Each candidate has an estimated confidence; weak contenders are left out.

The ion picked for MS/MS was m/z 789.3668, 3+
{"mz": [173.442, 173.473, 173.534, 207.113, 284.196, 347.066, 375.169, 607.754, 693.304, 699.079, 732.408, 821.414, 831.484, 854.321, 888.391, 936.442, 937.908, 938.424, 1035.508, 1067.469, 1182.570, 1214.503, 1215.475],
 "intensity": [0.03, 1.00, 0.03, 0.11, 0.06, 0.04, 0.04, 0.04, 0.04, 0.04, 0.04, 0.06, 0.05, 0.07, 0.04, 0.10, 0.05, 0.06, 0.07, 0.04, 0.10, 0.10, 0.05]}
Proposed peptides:
- AYSAVVFDSLVNFVC(+58.01)HTC(+58.01)FK [0.90]
Monoisotopic mass: 2365.0759 Da | Explained intensity: 23% | Bond coverage: 4 of 19 | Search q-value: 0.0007 | Order not shown by the fragments: A1-V6, F7-V11, N12-V14, H16-K20
Explained peaks: 207.113 a2 | 375.169 b4-H2O | 607.754 y9^2 | 693.304 y5 | 854.321 y6 | 888.391 y14^2 | 1035.508 b10-H2O | 1214.503 y9

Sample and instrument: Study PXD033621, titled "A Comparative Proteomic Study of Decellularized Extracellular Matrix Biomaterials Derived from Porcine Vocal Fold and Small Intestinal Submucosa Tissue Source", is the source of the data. The sample derives from Sus scrofa. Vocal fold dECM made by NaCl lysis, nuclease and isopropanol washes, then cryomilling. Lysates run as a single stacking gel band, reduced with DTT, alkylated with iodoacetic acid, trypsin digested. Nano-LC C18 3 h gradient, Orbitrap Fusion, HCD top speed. Recorded for this sample: material: vocal fold; treatment: native (not decellularized). Digest: trypsin. These spectra were measured on Orbitrap Fusion.